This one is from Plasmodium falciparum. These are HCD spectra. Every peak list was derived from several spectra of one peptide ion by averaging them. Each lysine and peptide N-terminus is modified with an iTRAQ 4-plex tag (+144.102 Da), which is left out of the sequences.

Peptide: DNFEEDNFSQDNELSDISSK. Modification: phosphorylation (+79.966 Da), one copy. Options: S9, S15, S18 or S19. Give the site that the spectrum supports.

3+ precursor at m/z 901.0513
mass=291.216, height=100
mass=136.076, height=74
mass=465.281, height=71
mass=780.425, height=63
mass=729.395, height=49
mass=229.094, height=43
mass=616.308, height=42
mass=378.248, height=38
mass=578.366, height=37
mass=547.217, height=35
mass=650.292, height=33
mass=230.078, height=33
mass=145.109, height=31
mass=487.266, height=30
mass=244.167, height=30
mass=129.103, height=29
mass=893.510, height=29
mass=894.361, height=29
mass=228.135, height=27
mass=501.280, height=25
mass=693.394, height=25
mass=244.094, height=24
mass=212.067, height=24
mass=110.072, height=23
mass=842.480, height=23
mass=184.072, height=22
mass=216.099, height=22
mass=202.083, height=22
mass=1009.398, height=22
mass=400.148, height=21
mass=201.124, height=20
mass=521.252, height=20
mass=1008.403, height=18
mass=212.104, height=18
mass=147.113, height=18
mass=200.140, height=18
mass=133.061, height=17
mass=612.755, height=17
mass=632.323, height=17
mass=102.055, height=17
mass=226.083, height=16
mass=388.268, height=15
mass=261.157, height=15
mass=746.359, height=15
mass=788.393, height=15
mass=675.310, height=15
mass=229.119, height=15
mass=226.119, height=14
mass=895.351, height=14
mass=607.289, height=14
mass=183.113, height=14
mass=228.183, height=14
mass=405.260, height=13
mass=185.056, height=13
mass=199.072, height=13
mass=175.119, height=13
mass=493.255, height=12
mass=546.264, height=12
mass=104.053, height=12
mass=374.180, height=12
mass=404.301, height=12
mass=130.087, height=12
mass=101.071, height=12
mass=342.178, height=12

The site that agrees with y6 at 780.425 and y7 at 893.510 is S9 and not S15. With the modification on S9 there is a fit to y3 at 465.281, y4 at 578.366 and y6 at 780.425; with it on S18 there is not. The fragment evidence, y2 at 378.248, y3 at 465.281 and y6 at 780.425, agrees with S9 but not with S19. Site = S9; peptide = DNFEEDNFS[+79.9663]QDNELSDISSK.

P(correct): 99%
Peaks accounted for:
m/z 101.071: imm. Q
m/z 102.055: imm. E
m/z 145.109: whole tag
m/z 291.216: y1
m/z 374.180: b2
m/z 378.248: y2
m/z 465.281: y3
m/z 493.255: a3
m/z 521.252: b3
m/z 578.366: y4
m/z 650.292: b4
m/z 693.394: y5
m/z 780.425: y6
m/z 893.510: y7
m/z 894.361: b6
m/z 895.351: b6 iso1
m/z 1008.403: b7
m/z 1009.398: b7 iso1